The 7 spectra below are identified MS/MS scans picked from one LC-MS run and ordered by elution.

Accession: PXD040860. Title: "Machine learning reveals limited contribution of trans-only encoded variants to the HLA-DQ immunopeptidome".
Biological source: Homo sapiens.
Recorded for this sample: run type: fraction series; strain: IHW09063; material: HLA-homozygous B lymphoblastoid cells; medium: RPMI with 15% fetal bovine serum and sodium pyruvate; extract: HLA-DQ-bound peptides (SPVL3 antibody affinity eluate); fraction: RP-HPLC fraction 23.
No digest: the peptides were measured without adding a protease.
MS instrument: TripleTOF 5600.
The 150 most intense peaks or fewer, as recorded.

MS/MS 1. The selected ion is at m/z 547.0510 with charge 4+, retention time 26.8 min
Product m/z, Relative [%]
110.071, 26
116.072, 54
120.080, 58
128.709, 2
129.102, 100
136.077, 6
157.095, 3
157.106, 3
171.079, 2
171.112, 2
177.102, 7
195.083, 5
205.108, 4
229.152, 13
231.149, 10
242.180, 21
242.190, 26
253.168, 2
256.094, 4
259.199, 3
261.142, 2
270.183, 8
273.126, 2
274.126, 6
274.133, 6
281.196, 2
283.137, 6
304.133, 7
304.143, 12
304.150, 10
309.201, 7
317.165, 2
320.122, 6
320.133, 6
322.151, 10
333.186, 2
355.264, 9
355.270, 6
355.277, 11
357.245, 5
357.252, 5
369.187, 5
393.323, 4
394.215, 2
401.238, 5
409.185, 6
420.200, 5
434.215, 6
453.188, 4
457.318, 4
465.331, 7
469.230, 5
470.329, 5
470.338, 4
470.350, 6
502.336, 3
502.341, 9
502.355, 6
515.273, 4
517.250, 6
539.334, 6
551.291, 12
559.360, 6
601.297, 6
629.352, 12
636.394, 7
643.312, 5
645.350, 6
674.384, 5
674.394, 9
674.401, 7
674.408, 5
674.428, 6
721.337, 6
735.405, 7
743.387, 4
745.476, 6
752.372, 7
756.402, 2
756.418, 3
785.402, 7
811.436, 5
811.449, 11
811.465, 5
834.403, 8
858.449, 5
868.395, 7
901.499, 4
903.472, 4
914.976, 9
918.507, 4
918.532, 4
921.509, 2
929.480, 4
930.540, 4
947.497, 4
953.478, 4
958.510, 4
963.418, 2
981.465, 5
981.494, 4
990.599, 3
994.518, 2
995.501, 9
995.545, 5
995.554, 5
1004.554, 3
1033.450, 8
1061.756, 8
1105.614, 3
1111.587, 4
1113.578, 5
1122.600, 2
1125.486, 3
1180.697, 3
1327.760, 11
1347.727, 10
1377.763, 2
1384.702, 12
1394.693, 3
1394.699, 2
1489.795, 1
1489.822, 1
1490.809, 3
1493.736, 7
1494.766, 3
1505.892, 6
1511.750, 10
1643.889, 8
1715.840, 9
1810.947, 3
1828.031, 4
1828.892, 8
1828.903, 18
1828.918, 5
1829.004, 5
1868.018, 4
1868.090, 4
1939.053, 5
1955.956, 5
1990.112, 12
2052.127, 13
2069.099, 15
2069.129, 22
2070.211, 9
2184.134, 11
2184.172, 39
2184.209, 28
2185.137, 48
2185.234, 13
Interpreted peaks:
y1 116.072
y2 229.152
y3 357.252
y4 470.329
y5(2+) 309.201
y6 674.428
y9 947.497
b3 322.151
b7 735.405
b9 995.545
b14 1511.750
b14(2+) 756.402
b16 1715.840
b16(2+) 858.449
b17 1828.918
b17(2+) 914.976
y9-H2O 929.480
b3-H2O 304.143
b10-H2O 1105.614
b14-H2O 1493.736
b14-NH3 1494.766
b17-H2O 1810.947
b18-H2O 1939.053
b19-H2O 2052.127
a2 157.095
int(DGF) 320.122
int(LKI) 355.270
int(LLFK) 502.341
immonium H 110.071
immonium F 120.080
Peptide call: SPHGKDLLFKDSADGFLKIP
Est. probability: 99%
Competing matches: none in contention
Source protein: Serotransferrin (TF, Q29443)
Protein's organism: Bos taurus
Residues the ladder does not order: S1-H3, G4-L7, L8-F9, K10-D11, S12-D14

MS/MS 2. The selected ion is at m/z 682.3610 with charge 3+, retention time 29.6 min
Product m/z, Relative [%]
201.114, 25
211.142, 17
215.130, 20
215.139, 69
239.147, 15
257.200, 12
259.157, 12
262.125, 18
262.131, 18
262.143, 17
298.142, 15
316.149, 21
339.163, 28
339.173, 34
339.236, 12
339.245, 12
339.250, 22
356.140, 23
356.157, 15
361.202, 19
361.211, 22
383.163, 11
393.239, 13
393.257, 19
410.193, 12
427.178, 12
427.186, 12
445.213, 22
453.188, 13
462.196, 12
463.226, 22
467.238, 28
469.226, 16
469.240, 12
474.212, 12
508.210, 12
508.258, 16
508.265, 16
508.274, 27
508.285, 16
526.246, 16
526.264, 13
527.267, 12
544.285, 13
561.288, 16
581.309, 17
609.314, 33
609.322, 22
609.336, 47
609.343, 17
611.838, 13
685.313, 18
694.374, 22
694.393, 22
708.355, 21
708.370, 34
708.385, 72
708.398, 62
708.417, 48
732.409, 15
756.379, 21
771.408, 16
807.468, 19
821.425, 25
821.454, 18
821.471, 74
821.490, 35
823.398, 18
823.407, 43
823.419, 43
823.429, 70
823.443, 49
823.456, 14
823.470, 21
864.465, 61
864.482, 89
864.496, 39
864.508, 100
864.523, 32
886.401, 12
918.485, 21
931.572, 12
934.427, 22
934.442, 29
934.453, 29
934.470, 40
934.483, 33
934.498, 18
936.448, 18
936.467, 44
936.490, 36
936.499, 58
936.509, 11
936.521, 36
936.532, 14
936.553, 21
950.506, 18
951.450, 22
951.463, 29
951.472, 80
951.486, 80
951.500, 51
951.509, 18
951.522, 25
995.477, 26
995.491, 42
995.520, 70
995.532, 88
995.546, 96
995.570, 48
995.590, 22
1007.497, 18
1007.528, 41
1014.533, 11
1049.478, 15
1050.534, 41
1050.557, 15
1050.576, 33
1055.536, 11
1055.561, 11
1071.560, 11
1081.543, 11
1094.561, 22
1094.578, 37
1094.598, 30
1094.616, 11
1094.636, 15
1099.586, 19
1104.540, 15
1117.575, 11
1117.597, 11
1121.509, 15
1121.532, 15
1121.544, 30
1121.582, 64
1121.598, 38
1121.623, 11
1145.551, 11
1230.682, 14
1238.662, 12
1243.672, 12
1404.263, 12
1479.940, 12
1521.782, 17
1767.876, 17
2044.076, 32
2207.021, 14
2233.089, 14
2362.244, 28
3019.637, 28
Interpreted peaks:
y2 262.143
y3 361.211
y4 508.274
y5 609.322
y6 708.398
y7 823.419
y8 951.472
y9 1050.534
b3 339.250
b6 694.374
b7 807.468
b8 864.482
b9 995.520
b10 1094.598
b11(2+) 611.838
y8-NH3 934.453
y8-H2O(2+) 467.238
y17-NH3(2+) 950.506
b6-NH3(2+) 339.173
Peptide call: KPIPEELGMVQDVTFVDK
Est. probability: 99%
Competing matches: none in contention
Source protein: Cochlin (COCH, O43405)
Protein's organism: Homo sapiens
Residues the ladder does not order: K1-I3, P4-E6, D17-K18

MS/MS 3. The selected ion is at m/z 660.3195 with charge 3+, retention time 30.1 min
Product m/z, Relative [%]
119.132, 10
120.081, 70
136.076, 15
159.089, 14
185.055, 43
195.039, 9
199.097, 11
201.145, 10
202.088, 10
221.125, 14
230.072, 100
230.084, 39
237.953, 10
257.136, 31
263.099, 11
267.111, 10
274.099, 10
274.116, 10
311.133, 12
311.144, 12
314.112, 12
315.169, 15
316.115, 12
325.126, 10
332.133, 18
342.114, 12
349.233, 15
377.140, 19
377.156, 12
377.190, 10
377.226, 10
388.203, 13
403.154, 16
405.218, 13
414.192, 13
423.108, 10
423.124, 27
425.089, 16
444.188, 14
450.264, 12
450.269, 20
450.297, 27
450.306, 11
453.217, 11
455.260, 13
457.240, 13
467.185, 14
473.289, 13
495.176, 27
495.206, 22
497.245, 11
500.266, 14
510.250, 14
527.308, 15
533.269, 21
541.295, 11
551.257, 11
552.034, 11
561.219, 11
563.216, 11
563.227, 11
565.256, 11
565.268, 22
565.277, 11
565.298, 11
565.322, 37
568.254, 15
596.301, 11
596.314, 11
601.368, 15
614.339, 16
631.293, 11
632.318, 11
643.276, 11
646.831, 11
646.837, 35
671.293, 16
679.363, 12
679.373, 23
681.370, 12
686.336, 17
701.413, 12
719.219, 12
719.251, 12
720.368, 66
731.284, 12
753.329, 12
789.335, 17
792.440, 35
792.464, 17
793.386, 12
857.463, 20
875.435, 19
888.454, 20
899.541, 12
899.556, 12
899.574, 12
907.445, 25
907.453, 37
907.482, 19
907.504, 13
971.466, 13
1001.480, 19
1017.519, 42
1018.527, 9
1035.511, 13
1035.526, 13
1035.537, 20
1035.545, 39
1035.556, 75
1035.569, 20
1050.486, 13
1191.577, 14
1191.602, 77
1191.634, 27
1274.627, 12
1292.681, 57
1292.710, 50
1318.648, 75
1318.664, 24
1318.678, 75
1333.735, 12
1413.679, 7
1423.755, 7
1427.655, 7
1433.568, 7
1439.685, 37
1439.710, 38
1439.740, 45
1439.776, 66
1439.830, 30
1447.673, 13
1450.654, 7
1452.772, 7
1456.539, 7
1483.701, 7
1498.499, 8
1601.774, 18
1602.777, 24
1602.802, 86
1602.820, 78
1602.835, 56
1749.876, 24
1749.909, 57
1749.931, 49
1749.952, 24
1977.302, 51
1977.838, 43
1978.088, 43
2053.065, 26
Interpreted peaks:
y3 450.269
y4 565.322
y5 679.373
y6 792.440
y7 907.453
y8 1035.526
y10 1191.602
y10(2+) 596.314
y11 1292.681
y11(2+) 646.837
y12 1439.740
y12(2+) 720.368
y13 1602.802
y14 1749.876
y14(2+) 875.435
b2 230.072
b3 377.140
b15(2+) 907.445
y6-NH3(2+) 388.203
y8-H2O 1017.519
y11-H2O 1274.627
y13-NH3(2+) 793.386
a2 202.088
int(FTGV) 405.218
immonium F 120.081
immonium Y 136.076
y8-H2O+i 1018.527
Peptide call: DNFYFTGVQDINDKRF
Est. probability: 99%
Competing matches: none in contention
Source protein: Tartrate-resistant acid phosphatase type 5 (ACP5, P13686)
Protein's organism: Homo sapiens
Residues the ladder does not order: D1-N2, G7-V8, K14-R15

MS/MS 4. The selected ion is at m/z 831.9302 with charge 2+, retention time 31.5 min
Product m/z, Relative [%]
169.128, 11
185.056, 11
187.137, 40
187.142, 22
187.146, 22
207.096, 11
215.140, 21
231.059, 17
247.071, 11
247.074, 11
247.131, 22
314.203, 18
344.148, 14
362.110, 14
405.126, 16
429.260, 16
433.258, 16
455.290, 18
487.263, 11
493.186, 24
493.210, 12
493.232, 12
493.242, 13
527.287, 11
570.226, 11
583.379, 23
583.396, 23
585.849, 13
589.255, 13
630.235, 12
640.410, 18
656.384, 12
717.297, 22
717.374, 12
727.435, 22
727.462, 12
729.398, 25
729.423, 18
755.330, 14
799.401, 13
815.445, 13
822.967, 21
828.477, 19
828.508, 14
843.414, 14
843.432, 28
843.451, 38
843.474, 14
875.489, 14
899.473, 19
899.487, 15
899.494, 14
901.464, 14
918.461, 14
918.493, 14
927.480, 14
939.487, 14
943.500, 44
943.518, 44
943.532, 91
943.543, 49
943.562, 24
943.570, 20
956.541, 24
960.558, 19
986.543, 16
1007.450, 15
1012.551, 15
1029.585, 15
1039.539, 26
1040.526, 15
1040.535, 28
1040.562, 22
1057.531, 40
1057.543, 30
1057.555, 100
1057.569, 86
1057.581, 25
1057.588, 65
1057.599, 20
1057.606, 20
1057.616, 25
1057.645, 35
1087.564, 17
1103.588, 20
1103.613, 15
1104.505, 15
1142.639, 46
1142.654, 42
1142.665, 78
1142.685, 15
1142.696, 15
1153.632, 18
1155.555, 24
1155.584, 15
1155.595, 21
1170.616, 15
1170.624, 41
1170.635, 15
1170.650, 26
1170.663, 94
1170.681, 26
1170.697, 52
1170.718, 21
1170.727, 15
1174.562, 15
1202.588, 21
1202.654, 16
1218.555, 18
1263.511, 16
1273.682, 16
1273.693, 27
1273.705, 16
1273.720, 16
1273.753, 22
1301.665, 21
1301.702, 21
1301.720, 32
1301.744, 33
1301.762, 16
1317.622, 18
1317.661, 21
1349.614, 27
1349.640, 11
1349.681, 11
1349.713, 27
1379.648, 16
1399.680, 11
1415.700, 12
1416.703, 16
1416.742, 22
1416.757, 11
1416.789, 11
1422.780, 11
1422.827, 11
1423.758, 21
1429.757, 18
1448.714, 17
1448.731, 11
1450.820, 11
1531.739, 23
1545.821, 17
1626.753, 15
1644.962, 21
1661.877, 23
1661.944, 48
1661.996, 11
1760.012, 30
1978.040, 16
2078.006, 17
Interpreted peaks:
y2 247.131
y4 493.186
y12 1349.614
y13 1448.714
b2 215.140
b3 314.203
b5 583.396
b6 640.410
b7 727.435
b8 828.477
b9 943.518
b10 1057.569
b11 1170.650
b11(2+) 585.849
b12 1301.702
b13 1416.703
b14 1531.739
y3-H2O 344.148
y11-H2O 1218.555
b10-H2O 1039.539
b10-NH3 1040.535
b11-NH3 1153.632
b13-NH3 1399.680
a2 187.146
a11 1142.654
a12 1273.693
b10-H2O+i 1040.526
Peptide call: TIVLRGSTDNLMDDI
Est. probability: 99%
Competing matches: none in contention
Source protein: T-complex protein 1 subunit theta (CCT8, P50990)
Protein's organism: Homo sapiens
Residues the ladder does not order: T1-I2, L4-R5

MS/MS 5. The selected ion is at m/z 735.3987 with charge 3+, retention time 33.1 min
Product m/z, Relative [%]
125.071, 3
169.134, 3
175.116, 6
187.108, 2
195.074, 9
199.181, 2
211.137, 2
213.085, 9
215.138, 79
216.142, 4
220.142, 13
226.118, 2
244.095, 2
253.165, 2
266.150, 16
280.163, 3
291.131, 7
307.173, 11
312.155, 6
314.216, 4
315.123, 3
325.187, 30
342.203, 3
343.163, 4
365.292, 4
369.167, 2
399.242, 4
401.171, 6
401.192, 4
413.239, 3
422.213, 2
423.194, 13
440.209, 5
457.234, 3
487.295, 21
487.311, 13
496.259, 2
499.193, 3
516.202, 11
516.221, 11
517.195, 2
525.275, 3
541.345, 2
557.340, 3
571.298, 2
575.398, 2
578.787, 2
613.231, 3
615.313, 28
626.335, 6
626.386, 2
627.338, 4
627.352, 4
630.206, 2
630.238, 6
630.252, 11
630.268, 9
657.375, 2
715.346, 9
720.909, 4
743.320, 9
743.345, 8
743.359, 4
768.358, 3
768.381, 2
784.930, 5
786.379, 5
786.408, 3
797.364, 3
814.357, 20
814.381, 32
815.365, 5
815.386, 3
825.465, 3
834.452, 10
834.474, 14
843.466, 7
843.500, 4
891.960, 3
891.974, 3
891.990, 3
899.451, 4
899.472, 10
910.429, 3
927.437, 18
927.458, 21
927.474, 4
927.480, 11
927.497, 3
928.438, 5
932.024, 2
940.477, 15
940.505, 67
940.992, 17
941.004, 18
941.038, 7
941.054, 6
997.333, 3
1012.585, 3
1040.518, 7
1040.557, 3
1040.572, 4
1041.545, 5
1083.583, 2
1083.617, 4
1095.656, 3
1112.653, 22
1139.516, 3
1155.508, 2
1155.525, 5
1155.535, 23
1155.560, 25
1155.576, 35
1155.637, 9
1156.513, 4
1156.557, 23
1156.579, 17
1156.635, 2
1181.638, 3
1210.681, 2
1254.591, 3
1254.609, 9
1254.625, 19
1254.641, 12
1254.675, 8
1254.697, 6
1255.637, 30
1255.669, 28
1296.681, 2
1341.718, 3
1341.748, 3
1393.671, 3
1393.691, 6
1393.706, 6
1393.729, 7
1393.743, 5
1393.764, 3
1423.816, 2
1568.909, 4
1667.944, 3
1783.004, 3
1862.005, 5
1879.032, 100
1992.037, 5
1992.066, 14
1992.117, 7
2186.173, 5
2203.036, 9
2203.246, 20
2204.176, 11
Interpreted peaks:
y1 175.116
y4 487.295
y8 843.466
y10 1112.653
y12 1341.718
y13(2+) 720.909
y14 1568.909
y14(2+) 784.930
y15 1667.944
y15(2+) 834.452
y16 1783.004
y16(2+) 891.990
y17(2+) 940.505
y17(3+) 627.338
b3 325.187
y3-NH3 399.242
y8-H2O 825.465
y8-H2O(2+) 413.239
y10-NH3 1095.656
y11-NH3 1210.681
y13-NH3 1423.816
y17-H2O 1862.005
y17-NH3(2+) 932.024
b2-NH3 195.074
b3-H2O 307.173
precursor 2204.176
y17(2+)+i 940.992
y17(2+)+i 941.004
Peptide call: NPLPDVQVNDLRGALDAQLR
Est. probability: 99%
Competing matches: none in contention
Source protein: Solute carrier family 38 member 10 (SLC38A10, Q9HBR0)
Protein's organism: Homo sapiens
Residues the ladder does not order: N1-L3, N9-D10, L11-R12, G13-D16, A17-L19
Apparently also in the isolation window: REDDNIAIIDVPV/2 at m/z 734.89, with y2 215.138, b4 516.202, b5 630.252, b7 814.381, b8 927.458, b10 1155.560, b11 1254.641

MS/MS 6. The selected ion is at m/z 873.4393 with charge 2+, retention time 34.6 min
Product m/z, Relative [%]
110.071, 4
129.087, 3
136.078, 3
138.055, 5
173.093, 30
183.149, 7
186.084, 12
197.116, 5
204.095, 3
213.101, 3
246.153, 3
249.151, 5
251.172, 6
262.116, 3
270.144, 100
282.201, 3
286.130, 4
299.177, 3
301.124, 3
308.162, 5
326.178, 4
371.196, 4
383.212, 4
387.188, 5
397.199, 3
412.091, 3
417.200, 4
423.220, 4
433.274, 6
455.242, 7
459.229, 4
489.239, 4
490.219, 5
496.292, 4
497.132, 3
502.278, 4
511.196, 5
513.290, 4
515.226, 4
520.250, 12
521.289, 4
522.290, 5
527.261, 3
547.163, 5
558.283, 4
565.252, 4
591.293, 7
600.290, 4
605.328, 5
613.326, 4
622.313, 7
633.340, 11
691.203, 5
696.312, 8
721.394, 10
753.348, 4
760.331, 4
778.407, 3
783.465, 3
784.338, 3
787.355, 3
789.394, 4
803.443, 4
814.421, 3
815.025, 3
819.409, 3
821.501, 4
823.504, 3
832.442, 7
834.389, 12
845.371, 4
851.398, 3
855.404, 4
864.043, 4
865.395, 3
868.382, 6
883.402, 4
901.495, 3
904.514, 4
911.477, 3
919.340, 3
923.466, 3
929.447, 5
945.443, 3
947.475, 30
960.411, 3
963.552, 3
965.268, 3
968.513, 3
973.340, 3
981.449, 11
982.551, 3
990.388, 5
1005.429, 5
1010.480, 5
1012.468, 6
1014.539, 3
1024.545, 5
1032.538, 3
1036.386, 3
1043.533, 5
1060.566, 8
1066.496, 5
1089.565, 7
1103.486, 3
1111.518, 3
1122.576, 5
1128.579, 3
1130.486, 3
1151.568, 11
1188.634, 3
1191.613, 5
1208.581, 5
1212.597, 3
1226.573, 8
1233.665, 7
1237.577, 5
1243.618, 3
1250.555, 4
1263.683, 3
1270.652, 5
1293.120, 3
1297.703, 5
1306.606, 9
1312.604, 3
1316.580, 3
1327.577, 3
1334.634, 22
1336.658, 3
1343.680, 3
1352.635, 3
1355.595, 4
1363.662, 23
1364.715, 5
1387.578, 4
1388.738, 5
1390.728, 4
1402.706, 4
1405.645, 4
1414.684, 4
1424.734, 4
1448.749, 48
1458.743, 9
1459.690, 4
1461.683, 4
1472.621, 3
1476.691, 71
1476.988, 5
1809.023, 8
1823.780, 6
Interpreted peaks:
y2 173.093
y3 270.144
y12 1250.555
b3 326.178
b5 496.292
b6 633.340
b8 832.442
b9 947.475
b10 1060.566
b11 1191.613
b12 1306.606
b13 1363.662
b14 1476.691
y14-H2O 1402.706
b3-H2O 308.162
b8-H2O 814.421
b9-H2O 929.447
b10-NH3 1043.533
b14-H2O 1458.743
b14-NH3 1459.690
b15-H2O(2+) 778.407
a2 183.149
a14 1448.749
int(PDLGH) 520.250
int(PDLGHA) 591.293
immonium H 110.071
Peptide call: LPDLGHAQDLMDGLPPG
Est. probability: 99%
Competing matches: none in contention
Source protein: Catenin beta-1 (CTNNB1, P35222)
Protein's organism: Homo sapiens
Residues the ladder does not order: L1-D3, L4-G5, A7-Q8, P16-G17

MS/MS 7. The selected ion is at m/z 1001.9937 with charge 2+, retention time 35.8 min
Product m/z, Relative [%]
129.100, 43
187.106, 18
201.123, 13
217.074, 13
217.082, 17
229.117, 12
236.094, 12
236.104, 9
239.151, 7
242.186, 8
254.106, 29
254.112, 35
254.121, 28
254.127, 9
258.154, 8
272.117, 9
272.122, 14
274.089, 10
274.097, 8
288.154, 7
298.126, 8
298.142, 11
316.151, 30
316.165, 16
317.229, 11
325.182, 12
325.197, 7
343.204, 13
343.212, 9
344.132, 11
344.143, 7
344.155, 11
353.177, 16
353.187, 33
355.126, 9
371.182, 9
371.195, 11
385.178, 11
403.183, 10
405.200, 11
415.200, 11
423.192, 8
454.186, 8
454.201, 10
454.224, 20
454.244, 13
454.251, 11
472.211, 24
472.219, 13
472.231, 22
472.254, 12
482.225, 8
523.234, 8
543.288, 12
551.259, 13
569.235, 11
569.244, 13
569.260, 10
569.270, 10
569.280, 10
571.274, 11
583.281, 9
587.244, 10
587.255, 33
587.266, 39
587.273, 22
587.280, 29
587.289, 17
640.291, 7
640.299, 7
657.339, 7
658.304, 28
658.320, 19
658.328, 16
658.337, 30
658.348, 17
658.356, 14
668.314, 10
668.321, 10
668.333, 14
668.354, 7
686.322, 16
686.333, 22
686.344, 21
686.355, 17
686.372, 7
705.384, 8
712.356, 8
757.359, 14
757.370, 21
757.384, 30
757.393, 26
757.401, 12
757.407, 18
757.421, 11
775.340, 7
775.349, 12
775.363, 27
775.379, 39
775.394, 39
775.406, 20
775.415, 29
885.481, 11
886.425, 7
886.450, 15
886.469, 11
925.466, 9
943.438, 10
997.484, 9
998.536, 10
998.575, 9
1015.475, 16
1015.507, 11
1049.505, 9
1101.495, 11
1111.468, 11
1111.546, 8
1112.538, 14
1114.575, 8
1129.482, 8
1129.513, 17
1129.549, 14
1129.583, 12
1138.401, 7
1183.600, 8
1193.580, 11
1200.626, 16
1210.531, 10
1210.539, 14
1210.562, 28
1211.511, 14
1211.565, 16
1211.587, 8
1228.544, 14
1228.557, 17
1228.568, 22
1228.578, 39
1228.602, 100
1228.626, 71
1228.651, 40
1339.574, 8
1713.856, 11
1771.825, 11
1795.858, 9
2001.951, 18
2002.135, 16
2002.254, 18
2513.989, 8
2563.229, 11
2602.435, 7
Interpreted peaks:
y4 405.200
y8 775.379
b3 344.155
b4 472.231
b5 658.320
b6 757.384
b7 886.450
b8 1015.475
b9 1129.513
b10 1228.578
y8-H2O 757.370
y12-H2O 1228.568
b4-H2O 454.224
b5-H2O 640.299
b8-H2O 997.484
b10-H2O 1210.562
b10-NH3 1211.587
a3 316.151
b10-H2O+i 1211.565
Peptide call: DDLKWVEENVPSSVTDVA
Est. probability: 99%
Competing matches: none in contention
Source protein: Transmembrane protein 87A (TMEM87A, Q8NBN3)
Protein's organism: Homo sapiens
Residues the ladder does not order: D1-L3, P11-V14, T15-A18